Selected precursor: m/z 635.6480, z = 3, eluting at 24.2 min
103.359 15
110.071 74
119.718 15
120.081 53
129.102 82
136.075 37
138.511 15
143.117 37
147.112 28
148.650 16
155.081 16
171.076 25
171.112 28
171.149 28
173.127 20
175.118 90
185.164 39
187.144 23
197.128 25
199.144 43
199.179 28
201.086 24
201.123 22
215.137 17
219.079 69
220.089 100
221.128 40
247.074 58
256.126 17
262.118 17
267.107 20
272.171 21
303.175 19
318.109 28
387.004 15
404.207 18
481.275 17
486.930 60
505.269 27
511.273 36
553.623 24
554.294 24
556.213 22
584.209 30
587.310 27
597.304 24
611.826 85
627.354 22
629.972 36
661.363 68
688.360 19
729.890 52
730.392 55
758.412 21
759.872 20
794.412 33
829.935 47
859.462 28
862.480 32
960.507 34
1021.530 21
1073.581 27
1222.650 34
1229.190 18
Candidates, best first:
- DMAEHVFNVGTGK[Methyl]GSSVR: 85%
Calculated monoisotopic mass: 1903.9210 Da
Intensity explained: 44%
Neutral mass: 1903.922 Da
Fragment annotation:
| m/z | ion |
|---|---|
| 110.071 | imm(H) |
| 120.081 | imm(F) |
| 175.118 | y1 |
| 219.079 | a2 |
| 247.074 | b2 |
| 318.109 | b3 |
| 481.275 | y10 2+ |
| 505.269 | y5 |
| 553.623 | y16 3+ |
| 556.213 | a5 |
| 584.209 | b5 |
| 597.304 | y17 3+ |
| 611.826 | y12 2+ |
| 629.972 | precursor-NH3 3+ |
| 661.363 | y13 2+ |
| 729.890 | y14 2+ |
| 730.392 | y14 2+ iso1 |
| 794.412 | y15 2+ |
| 829.935 | y16 2+ |
| 862.480 | y9 |
| 1222.650 | y12 |

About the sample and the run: Sample details: organism: Homo sapiens; material: ancient dental calculus; protein fraction: insoluble (GuHCl). Proteins were subjected to digestion with trypsin.